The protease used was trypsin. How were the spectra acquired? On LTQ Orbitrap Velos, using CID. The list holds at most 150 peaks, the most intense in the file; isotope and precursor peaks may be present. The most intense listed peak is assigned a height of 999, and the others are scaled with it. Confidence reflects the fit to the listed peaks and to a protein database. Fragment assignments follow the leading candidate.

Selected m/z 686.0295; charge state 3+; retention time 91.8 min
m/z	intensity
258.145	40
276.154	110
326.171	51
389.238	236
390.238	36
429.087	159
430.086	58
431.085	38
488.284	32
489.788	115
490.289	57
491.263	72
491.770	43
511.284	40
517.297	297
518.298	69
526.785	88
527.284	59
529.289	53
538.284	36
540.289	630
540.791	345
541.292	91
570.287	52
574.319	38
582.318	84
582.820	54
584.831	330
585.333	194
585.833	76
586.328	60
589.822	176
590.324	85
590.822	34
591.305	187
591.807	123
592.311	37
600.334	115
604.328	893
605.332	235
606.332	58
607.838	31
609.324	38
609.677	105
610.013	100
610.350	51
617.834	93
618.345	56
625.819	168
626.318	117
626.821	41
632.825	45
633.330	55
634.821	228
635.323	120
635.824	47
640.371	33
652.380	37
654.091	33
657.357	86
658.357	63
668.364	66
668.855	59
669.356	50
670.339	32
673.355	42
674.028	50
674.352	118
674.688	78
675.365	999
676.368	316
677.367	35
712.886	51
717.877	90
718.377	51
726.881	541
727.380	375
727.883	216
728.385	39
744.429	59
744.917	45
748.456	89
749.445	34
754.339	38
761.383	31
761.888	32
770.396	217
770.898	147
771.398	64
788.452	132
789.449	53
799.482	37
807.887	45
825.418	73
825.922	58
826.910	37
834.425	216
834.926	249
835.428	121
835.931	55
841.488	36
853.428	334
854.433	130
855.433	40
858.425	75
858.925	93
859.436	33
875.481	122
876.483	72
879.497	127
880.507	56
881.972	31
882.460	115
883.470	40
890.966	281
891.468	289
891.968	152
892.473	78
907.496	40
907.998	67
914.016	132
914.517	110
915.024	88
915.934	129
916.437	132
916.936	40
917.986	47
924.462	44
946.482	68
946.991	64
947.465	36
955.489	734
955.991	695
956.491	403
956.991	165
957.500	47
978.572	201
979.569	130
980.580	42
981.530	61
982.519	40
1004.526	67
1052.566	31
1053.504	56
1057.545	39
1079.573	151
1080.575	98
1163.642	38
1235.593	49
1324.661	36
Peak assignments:
675.365: y6
604.328: y5
955.489: b18^2
955.991: b18^2 13C
726.881: b14^2
956.491: b18^2 13C2
727.380: b14^2 13C
676.368: y6 13C
517.297: y4
891.468: b17^2 13C
890.966: b17^2
834.926: b16^2 13C
389.238: y3
605.332: y5 13C
634.821: b12^2
770.396: b15^2
834.425: b16^2
727.883: b14^2 13C2
591.305: b11^2
625.819: b12-18^2
956.991: b18^2 13C3
891.968: b17^2 13C2
770.898: b15^2 13C
788.452: y7
591.807: b11^2 13C
875.481: y8
835.428: b16^2 13C2
635.323: b12^2 13C
626.318: b12-18^2 13C
882.460: b8
276.154: y2
717.877: b14-18^2
526.785: b10^2
657.357: y6-18
892.473: b17^2 13C3
825.418: b16-18^2
491.263: b9^2
876.483: y8 13C
518.298: y4 13C
946.482: b18-18^2
1004.526: y9
771.398: b15^2 13C2
946.991: b18-18^2 13C
658.357: y6-18 13C
981.530: b9
527.284: b10^2 13C
825.922: b16-18^2 13C
606.332: y5 13C2
835.931: b16^2 13C3
789.449: y7 13C
326.171: int(PEV)
718.377: b14-18^2 13C
635.824: b12^2 13C2
626.821: b12-18^2 13C2
883.470: b8 13C
258.145: y2-18
728.385: b14^2 13C3
1057.545: y10-18
592.311: b11^2 13C2
538.284: y10^2
390.238: y3 13C
677.367: y6 13C2
1052.566: b10
Ranking:
* KPEVDAQ(+0.98)LVAESIASQLEK 0.80
Neutral mass: 2055.067 Da